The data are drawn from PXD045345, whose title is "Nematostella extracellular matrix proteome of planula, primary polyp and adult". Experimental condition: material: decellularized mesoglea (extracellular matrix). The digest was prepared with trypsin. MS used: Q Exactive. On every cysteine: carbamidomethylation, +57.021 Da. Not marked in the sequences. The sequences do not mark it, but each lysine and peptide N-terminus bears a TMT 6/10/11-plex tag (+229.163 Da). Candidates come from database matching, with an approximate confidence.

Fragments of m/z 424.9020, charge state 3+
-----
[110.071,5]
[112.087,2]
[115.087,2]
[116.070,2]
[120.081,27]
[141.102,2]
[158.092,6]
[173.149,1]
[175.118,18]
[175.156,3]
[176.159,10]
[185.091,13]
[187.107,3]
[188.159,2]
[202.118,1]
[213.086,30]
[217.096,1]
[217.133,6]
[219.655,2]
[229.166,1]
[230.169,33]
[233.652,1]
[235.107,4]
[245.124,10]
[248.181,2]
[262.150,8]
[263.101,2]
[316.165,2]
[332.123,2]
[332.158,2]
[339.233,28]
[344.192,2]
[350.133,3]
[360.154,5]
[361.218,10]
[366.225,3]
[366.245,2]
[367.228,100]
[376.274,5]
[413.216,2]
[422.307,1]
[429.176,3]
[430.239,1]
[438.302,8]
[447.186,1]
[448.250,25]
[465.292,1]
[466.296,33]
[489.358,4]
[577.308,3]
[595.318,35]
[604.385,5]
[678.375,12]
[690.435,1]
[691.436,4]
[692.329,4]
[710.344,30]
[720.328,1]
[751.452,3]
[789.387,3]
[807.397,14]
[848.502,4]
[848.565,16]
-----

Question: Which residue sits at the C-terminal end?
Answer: Arginine, R.

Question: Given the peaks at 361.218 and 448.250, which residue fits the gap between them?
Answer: The two peaks differ by 87.032; this matches serine (S), residue mass 87.032.

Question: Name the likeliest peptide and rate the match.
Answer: HVPDFSVSR (99%)

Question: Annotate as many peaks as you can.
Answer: y1 175.118; y2 262.150; y3 361.218; y4 448.250; y5 595.318; y6 710.344; y7 807.397; b1 367.228; b2 466.296; b2(2+) 233.652; b4 678.375; y1-17 158.092; y2-17 245.124; y3-17 344.192; y4-18 430.239; y5-18 577.308; y6-18 692.329; y7-18 789.387; a1 339.233; a2 438.302; int(PD-28) 185.091; int(SV) 187.107; int(PD) 213.086; int(FS-18) 217.096; int(FS) 235.107; int(DF) 263.101; int(DFS-18) 332.123; int(DFS) 350.133; int(PDF) 360.154; int(PDFS) 447.186; imm H 110.071; imm R-17 112.087; imm F 120.081; cleaved tag 230.169

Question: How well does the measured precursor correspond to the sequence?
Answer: Error +1.3 ppm vs. calculated m/z 424.9015.

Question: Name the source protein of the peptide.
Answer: Signal peptidase complex subunit 3 (NEMVEDRAFT_v1g94933, A7RVL8), residues 50 to 58.

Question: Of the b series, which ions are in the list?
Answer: b1, b2 and b4.

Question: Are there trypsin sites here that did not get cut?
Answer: No.